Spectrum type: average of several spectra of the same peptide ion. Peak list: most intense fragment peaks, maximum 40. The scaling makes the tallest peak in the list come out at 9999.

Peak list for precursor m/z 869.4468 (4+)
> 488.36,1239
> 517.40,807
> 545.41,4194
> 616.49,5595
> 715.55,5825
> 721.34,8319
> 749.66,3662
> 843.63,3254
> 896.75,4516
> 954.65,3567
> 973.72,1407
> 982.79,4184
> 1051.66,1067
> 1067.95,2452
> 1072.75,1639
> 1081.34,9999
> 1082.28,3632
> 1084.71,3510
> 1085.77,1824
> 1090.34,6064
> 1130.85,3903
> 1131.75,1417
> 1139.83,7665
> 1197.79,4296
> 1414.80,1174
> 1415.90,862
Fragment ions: 488.36: y(4), 616.49: y(6), 715.55: y(7), 843.63: y(8), 1084.71: y(10), 1197.79: y(11), 1414.80: b(12), 896.75: b(15) 2+, 982.79: b(17) 2+, 1090.34: b(19) 2+, 1139.83: b(20) 2+, 1072.75: b(29) 3+, 973.72: b(17)-H2O 2+, 1130.85: b(20)-H2O 2+, 517.40: a(5), 545.41: y(5) or b(5), 1085.77: y(10) isotope, 1415.90: b(12) isotope
Call: FGALRNDHDIFQTFEGDNTVLLQQVAGDLLK (probable, 90%)
Mods: none
Formula: C155H240N42O49
Cleavages seen: 11 of 30

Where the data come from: The sample comes from Zea mays. Ions fragmented via HCD. Low-resolution MS/MS; allow 0.5 m/z on fragment masses.